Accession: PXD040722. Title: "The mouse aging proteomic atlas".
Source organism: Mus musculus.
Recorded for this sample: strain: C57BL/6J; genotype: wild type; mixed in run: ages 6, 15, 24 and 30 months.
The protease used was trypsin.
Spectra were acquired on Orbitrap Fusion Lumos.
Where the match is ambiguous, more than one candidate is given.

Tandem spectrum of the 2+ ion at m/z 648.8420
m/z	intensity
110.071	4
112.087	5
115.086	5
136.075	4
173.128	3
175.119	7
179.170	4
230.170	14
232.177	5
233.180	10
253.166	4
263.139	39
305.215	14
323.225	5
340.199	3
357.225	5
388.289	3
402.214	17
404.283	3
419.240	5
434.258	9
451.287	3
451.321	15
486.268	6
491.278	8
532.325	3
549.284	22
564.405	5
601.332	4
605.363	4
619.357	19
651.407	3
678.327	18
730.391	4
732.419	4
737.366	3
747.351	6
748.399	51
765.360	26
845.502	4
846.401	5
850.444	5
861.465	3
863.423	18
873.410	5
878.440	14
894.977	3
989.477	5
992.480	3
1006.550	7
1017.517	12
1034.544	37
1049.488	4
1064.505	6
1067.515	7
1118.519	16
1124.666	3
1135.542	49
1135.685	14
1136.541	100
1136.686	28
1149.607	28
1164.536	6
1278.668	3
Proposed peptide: [TMTpro]-EDESIRPF
P(correct): 0.99
Modified residues: a TMTpro tag on the N-terminus
Molecular formula: C51[13C]7H90N12[15N]2O19
Theoretical neutral mass: 1295.6682 Da
Bonds covered: 6 of 7
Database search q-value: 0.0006
Protein match: Epoxide hydrolase 1 (Ephx1, Q9D379)
Stretches of unproven order: P7-F8
Fragment ions:
110.071	4	n/a
112.087	5	imm R-NH3
115.086	5	n/a
136.075	4	n/a
173.128	3	n/a
175.119	7	n/a
179.170	4	n/a
230.170	14	n/a
232.177	5	n/a
233.180	10	n/a
253.166	4	n/a
263.139	39	y2
305.215	14	cleaved tag
323.225	5	n/a
340.199	3	n/a
357.225	5	SIR internal
388.289	3	n/a
402.214	17	y3-NH3
404.283	3	n/a
419.240	5	y3
434.258	9	b1
451.287	3	n/a
451.321	15	n/a
486.268	6	ESIR internal
491.278	8	n/a
532.325	3	y4
549.284	22	b2
564.405	5	n/a
601.332	4	n/a
605.363	4	n/a
619.357	19	y5
651.407	3	n/a
678.327	18	b3
730.391	4	y6-H2O
732.419	4	n/a
737.366	3	a4
747.351	6	b4-H2O
748.399	51	y6
765.360	26	b4
845.502	4	n/a
846.401	5	y7-NH3
850.444	5	a5
861.465	3	n/a
863.423	18	y7
873.410	5	n/a
878.440	14	b5
894.977	3	n/a
989.477	5	n/a
992.480	3	n/a
1006.550	7	a6
1017.517	12	b6-NH3
1034.544	37	b6
1049.488	4	n/a
1064.505	6	n/a
1067.515	7	n/a
1118.519	16	n/a
1124.666	3	n/a
1135.542	49	n/a
1135.685	14	n/a
1136.541	100	n/a
1136.686	28	n/a
1149.607	28	n/a
1164.536	6	n/a
1278.668	3	n/a